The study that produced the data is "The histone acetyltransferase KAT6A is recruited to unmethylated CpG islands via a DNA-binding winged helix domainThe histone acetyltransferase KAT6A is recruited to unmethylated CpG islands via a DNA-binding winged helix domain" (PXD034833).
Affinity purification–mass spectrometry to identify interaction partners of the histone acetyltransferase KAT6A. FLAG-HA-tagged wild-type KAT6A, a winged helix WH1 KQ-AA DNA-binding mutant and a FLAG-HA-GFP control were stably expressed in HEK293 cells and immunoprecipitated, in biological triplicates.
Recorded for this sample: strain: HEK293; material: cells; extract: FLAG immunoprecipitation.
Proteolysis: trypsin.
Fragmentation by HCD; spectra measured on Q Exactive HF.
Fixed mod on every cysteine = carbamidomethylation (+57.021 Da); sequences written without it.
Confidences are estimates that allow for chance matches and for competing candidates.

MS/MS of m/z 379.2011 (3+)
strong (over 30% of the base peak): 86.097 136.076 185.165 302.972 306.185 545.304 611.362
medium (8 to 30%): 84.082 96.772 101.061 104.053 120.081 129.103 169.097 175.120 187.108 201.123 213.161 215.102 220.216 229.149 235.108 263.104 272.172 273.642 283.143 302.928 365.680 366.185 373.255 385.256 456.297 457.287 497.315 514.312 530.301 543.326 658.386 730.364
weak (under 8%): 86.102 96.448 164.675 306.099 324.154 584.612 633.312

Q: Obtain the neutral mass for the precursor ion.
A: 1134.581 Da, where the mass equals 3 times (m/z − 1.00728).

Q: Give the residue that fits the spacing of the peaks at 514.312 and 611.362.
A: Here the gap is 97.050, a match for proline (P) with its residue mass of 97.053.

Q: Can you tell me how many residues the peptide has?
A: Peptide length = 10 residues.

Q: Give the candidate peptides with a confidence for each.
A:
  VDFYPGPGKR | confident, 99%

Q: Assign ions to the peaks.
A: 84.082 (imm(K-NH3)); 120.081 (imm(F)); 136.076 (imm(Y)); 175.120 (y_1); 187.108 (a_2); 215.102 (b_2); 229.149 (y_4^2+); 306.185 (y_6^2+); 457.287 (y_4); 514.312 (y_5); 611.362 (y_6)

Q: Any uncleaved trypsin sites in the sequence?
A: It contains 1, located after K9.

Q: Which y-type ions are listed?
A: y1, y4, y5 and y6.